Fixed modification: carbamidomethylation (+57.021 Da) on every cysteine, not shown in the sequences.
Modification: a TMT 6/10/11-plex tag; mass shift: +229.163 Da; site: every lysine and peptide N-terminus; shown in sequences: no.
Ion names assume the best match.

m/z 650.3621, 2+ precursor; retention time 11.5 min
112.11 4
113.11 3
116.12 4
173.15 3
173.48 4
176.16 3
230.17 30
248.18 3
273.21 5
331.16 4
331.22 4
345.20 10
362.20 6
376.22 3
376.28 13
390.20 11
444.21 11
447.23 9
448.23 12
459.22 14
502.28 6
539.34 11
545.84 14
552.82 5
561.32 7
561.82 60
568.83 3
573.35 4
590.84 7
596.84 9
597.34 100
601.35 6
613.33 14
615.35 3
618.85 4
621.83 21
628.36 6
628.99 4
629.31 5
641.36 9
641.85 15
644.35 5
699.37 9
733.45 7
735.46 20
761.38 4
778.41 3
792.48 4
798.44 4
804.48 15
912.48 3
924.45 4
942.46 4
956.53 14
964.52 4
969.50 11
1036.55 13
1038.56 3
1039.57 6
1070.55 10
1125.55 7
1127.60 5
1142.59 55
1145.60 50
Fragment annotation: 376.28 is y1 +K; 539.34 is y2 +Y; 699.37 is y3 +C; 798.44 is y4 +V; 912.48 is y5 +N; 969.50 is y6 +G; 331.22 is b1 +T; 502.28 is b3 +GN; 601.35 is b4 +V; 761.38 is b5 +C; 924.45 is b6 +Y; 448.23 is y5-NH3++; 641.36 is precursor-H2O++; 641.85 is precursor-NH3++; 230.17 is tag ion
Shortlist:
1) TGNVCYK: near certain, 99%
Elemental formula: C51[13C]8H96N12[15N]2O16S
Error: +2.9 ppm
Bonds covered: 6 of 6
Precursor neutral mass: 1298.710 Da

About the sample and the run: Sample origin: Chlamydomonas reinhardtii. Recorded for this sample: material: extracellular vesicles from culture medium. The protein sample was treated with trypsin for digestion. The mass spectrometer used was Orbitrap Fusion, with HCD as the fragmentation method.